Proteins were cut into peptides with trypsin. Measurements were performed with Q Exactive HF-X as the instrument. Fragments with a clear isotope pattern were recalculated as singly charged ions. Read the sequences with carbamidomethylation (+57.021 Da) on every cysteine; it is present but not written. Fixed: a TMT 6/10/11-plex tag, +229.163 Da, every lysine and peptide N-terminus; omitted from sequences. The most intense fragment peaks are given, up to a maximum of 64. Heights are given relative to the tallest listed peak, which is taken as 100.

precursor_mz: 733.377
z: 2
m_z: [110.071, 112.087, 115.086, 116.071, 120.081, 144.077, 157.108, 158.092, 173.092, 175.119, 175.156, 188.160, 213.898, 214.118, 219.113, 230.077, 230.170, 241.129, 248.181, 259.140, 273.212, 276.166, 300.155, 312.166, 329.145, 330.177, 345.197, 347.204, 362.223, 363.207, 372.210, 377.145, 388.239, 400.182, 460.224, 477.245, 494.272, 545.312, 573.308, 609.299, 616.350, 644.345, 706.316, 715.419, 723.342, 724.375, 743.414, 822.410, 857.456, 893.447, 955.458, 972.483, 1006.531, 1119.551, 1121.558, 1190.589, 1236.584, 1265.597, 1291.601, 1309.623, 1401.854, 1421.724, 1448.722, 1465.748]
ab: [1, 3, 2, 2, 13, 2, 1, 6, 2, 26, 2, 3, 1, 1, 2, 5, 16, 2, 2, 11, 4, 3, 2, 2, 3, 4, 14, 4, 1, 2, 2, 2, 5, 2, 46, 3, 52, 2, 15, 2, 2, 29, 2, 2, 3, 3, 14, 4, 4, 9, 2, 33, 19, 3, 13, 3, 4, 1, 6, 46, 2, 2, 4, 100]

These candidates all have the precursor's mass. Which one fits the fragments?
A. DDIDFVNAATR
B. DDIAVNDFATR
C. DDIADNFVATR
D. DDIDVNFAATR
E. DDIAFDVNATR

Choice B (DDIAVNDFATR). Tally of matched b and y ions: 11 for A, 19 for B, 13 for C, 11 for D and 13 for E.

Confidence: 99%
Fragment assignments:
m/z 175.119: y1+
m/z 276.166: y2+
m/z 347.204: y3+
m/z 494.272: y4+
m/z 609.299: y5+
m/z 723.342: y6+
m/z 822.410: y7+
m/z 893.447: y8+
m/z 1006.531: y9+
m/z 1121.558: y10+
m/z 345.197: b1+
m/z 460.224: b2+
m/z 573.308: b3+
m/z 644.345: b4+
m/z 743.414: b5+
m/z 857.456: b6+
m/z 972.483: b7+
m/z 1119.551: b8+
m/z 1190.589: b9+
m/z 157.108: y1-H2O+
m/z 158.092: y1-NH3+
m/z 259.140: y2-NH3+
m/z 330.177: y3-NH3+
m/z 477.245: y4-NH3+
m/z 706.316: y6-NH3+
m/z 955.458: b7-NH3+
m/z 545.312: a3+
m/z 616.350: a4+
m/z 715.419: a5+
m/z 724.375: p-H2O++
m/z 1465.748: p+
m/z 173.092: internal AT
m/z 214.118: internal VN
m/z 219.113: internal FA
m/z 230.077: internal ND
m/z 300.155: internal DIA
m/z 329.145: internal VND
m/z 377.145: internal NDF
m/z 400.182: internal AVND
m/z 112.087: Imm-R-NH3
m/z 120.081: Imm-F
m/z 230.170: whole tag